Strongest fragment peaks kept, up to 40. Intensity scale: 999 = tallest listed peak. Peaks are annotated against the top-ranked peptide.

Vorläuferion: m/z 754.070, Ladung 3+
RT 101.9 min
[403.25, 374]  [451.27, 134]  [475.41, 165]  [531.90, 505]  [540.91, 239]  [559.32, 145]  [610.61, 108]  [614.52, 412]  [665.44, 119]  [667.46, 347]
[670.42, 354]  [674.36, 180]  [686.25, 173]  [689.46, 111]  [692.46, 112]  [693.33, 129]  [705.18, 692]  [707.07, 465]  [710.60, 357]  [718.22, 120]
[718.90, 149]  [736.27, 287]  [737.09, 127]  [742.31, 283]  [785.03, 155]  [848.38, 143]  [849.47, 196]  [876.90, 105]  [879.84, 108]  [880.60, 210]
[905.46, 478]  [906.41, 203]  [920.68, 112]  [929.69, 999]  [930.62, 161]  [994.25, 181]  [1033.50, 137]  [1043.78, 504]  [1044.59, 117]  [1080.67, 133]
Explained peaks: y3 at 403.25, y5 at 559.32, y6 at 674.36, y8 at 848.38, y9 at 905.46, y10 at 1033.50, b3 at 670.42, b5 at 880.60, b7 at 1080.67, b8^2 at 614.52, b10^2 at 707.07, b14^2 at 879.84, b15^2 at 929.69, b16^2 at 994.25, b17^2 at 1043.78, b12-H2O^2 at 785.03, b15-H2O^2 at 920.68, y9 iso1 at 906.41
Peptide: [+304.2071]-FAFPLSLFQGSSDGVEVR
P(correct): 99%
Modified residues: a TMTpro tag on the N-terminus | Elemental formula: C98[13C]7H159N23[15N]2O30 | Calculated monoisotopic mass: 2259.1860 Da | Bonds covered: 12 of 17 | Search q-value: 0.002 | Order not shown by the fragments: F1-F3, P4-L5, S6-L7

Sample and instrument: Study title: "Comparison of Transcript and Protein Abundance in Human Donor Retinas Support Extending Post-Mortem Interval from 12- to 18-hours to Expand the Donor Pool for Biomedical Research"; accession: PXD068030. The sample analysed here came from Homo sapiens. enzyme=trypsin. Acquisition details: instrument Orbitrap Eclipse, fragmentation CID. Fragments were measured at unit resolution, so match them within 0.5 m/z.